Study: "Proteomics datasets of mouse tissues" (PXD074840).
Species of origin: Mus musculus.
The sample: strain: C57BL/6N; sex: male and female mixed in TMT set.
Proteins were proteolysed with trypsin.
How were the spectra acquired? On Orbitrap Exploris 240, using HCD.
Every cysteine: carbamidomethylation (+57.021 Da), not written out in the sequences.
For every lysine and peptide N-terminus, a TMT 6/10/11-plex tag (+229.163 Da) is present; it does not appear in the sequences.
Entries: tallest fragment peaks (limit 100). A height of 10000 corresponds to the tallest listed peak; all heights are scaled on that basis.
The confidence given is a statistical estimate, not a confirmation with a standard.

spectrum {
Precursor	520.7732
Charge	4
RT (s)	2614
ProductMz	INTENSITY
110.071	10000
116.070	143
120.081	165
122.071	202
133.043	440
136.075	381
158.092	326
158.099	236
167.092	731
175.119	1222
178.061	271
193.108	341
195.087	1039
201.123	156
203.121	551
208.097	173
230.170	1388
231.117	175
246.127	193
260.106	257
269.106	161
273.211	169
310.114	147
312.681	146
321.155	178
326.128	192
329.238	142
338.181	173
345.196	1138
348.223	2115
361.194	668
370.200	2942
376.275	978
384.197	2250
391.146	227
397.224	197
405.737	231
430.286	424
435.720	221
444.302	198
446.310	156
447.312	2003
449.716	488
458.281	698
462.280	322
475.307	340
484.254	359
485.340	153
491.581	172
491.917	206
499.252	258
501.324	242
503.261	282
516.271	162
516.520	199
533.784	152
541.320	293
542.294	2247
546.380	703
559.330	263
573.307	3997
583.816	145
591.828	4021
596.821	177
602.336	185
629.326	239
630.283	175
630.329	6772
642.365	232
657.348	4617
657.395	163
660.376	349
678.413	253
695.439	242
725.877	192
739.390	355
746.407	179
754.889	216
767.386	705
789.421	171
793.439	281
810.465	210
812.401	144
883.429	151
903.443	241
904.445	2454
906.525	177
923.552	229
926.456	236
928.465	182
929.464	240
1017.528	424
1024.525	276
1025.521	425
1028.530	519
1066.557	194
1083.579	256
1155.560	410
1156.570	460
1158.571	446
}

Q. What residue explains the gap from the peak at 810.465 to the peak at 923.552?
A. For a gap of 113.087, the match is leucine or isoleucine (L/I), with residue mass 113.084.

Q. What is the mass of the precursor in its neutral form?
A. With 1.00728 as the proton mass, (m/z − 1.00728) × 4 = 2079.064 Da.

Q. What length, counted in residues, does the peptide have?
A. The peptide is 13 residues long.

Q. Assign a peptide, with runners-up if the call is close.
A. DIDGHMVCLDKYR
Probability correct: 99%
Competing matches: n/a

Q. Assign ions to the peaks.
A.
mz,ion
110.071,imm. H
133.043,imm. C(cam)
136.075,imm. Y
158.092,y1-NH3
167.092,GH-CO internal
175.119,y1
195.087,GH internal
203.121,MV-CO internal
230.170,cleaved tag
231.117,MV internal
260.106,VC internal
269.106,HM internal
310.114,DGH internal
321.155,y2-NH3
326.128,GHM internal
338.181,y2
345.196,b1
348.223,y3^2
384.197,b5^2
391.146,MVC internal
397.224,y4-NH3^2
405.737,y4^2
430.286,a2
449.716,b6^2
458.281,b2
462.280,y5^2
484.254,y9^3
499.252,b7^2
503.261,y10^3
516.271,parent-H2O^4
516.520,parent-NH3^4
533.784,y6-NH3^2
542.294,y6^2
573.307,b3
591.828,y7^2
602.336,a4
630.329,b4
657.348,y8^2
678.413,y3-NH3
695.439,y3
725.877,y9^2
739.390,a5
746.407,CLDK internal
767.386,b5
793.439,y4-NH3
810.465,y4
906.525,y5-NH3
923.552,y5
1066.557,y6-NH3
1083.579,y6

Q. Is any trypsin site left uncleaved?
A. The missed-cleavage count is 1, with no cut after K11.